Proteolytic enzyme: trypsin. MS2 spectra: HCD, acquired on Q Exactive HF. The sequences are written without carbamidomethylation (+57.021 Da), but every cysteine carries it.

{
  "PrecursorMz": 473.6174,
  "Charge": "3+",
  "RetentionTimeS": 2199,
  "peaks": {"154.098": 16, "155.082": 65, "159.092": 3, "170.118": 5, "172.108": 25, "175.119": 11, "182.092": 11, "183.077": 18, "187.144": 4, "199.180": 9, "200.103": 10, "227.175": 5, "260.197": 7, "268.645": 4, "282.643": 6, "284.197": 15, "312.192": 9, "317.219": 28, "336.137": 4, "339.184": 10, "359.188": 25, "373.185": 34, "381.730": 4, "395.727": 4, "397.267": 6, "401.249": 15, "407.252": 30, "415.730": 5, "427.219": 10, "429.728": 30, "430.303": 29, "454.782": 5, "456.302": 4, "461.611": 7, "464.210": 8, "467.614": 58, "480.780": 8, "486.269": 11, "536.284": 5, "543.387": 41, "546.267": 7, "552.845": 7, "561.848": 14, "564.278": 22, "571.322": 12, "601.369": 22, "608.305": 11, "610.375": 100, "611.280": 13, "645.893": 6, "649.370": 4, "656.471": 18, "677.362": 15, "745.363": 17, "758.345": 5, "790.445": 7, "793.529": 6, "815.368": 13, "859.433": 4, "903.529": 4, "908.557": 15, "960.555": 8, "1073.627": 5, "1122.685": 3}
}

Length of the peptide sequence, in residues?
12 residues in total.

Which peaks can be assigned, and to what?
y2 +LK (260.197); y3 +G (317.219); y4 +I (430.303); y5 +I (543.387); y6 +I (656.471); y7 +H (793.529); y7++ (397.267); y8 +D (908.557); y8++ (454.782); y9 +K[+86.0368] (1122.685); y9++ (561.848); y10++ +P (610.375); y10+++ (407.252); y11++ +A (645.893); b2 +QA (200.103); y9-H2O++ (552.845); y10-H2O++ (601.369); b2-H2O (182.092); b2-NH3 (183.077); b5-H2O (608.305); b6-H2O (745.363); b6-H2O++ (373.185); b7-NH3 (859.433); b7-H2O++ (429.728); b8-H2O++ (486.269); b10-H2O++ (571.322); a2 (172.108); precursor-H2O+++ (467.614); internal II-CO (199.180); internal II (227.175); internal IIG (284.197); internal PK[+86.0368] (312.192); internal PK[+86.0368]D (427.219); internal PK[+86.0368]DH (564.278); internal PK[+86.0368]DHI (677.362); internal PK[+86.0368]DHII (790.445)

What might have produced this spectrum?
QAPK[+86.0368]DHIIIGLK
How sure: fairly confident, 90%
Other possibilities: none